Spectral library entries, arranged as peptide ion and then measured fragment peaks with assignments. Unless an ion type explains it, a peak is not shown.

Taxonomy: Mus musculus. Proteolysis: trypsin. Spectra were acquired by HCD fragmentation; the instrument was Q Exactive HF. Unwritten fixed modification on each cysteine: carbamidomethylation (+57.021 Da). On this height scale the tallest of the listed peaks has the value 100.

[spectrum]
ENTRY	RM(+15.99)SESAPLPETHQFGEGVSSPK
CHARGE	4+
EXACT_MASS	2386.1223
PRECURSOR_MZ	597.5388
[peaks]
147.113; 15 (y1)
244.093; 8 (int. GEG)
244.166; 17 (y2)
328.150; 7 (int. PET)
331.199; 6 (y3)
388.174; 8 (b7++)
418.229; 6 (y4)
500.574; 9 (y14+++)
589.243; 19 (b5-H2O)
607.255; 13 (b5)
614.291; 14 (b6-CH4SO)
637.312; 13 (y12++)
650.292; 12 (a6)
678.288; 70 (b6)
750.361; 100 (y14++)
760.383; 7 (y8)
805.367; 30 (b14-H2O++)
806.907; 8 (y15++)
907.451; 17 (y9)
1035.512; 10 (y10)
Estimated probability: 0.99

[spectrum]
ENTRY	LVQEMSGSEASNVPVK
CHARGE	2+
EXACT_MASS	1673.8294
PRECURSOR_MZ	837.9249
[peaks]
147.113; 17 (y1)
169.134; 6 (int. VP-CO)
185.165; 38 (a2)
197.129; 6 (int. VP)
213.160; 25 (b2)
228.135; 10 (int. VQ)
230.114; 7 (int. QE-CO)
240.098; 9 (int. QE-H2O)
246.183; 7 (y2)
258.109; 35 (int. QE)
341.219; 25 (b3)
343.234; 100 (y3)
357.177; 9 (int. VQE)
389.150; 11 (int. QEM)
442.267; 9 (a4)
442.302; 13 (y4)
470.262; 31 (b4)
643.377; 22 (y6)
714.413; 19 (y7)
722.843; 37 (y14-H2O++)
843.457; 14 (y8)
930.489; 13 (y9)
987.511; 45 (y10)
1056.532; 6 (y11-H2O)
1074.545; 80 (y11)
1205.583; 51 (y12)
1334.624; 29 (y13)
Estimated probability: 0.99